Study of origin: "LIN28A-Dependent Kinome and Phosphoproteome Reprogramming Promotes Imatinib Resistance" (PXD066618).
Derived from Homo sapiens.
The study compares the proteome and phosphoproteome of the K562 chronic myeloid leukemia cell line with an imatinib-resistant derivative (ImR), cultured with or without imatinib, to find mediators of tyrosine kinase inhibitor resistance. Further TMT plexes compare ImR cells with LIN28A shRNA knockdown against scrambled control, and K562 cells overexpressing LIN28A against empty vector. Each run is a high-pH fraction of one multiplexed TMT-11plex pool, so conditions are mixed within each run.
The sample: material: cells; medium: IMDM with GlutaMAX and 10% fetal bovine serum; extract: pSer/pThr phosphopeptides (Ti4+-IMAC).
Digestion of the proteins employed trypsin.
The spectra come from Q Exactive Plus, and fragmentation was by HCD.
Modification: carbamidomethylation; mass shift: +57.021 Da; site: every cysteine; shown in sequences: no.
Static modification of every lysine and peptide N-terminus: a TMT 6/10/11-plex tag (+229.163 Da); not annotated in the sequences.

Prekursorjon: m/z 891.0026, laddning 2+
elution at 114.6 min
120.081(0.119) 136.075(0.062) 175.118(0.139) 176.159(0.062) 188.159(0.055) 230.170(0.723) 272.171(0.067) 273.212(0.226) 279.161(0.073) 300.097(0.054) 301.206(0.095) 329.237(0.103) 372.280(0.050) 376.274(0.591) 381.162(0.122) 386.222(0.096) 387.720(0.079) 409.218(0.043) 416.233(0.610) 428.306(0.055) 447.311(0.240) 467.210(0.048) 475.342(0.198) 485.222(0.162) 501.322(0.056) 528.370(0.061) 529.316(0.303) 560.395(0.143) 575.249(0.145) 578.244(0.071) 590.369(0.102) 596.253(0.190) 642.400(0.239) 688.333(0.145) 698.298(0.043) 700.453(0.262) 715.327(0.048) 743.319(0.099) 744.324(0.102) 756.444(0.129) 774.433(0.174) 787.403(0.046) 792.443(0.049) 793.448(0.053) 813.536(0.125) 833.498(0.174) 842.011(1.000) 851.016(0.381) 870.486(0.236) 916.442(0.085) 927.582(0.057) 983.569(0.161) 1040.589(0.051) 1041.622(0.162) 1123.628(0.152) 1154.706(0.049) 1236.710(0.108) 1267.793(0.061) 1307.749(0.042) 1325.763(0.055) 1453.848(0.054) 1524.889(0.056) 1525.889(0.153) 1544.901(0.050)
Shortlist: {"ADLINNLGT[Phospho]IAK": "secure"}
Modified residues: phosphorylation on T9 | Molecular formula: C70[13C]8H136N17[15N]2O25P | Monoisotopic mass: 1779.9901 Da | Share of listed intensity explained: 60% | Residues the ladder does not order: none
Peak identities: intact tag at 230.170, a1 at 273.212, b1 at 301.206, y1 at 376.274, b2 at 416.233, y2 at 447.311, a3 at 501.322, b3 at 529.316, y3 at 560.395, b4 at 642.400, y5-H3PO4 at 700.453, b5 at 756.444, y6-H3PO4 at 813.536, precursor-H3PO4++ at 842.011, b6 at 870.486, y7-H3PO4 at 927.582, b7 at 983.569, b8 at 1040.589, y8-H3PO4 at 1041.622, b9-H3PO4 at 1123.628, y9-H3PO4 at 1154.706, b10-H3PO4 at 1236.710, y10-H3PO4 at 1267.793, b11-H3PO4 at 1307.749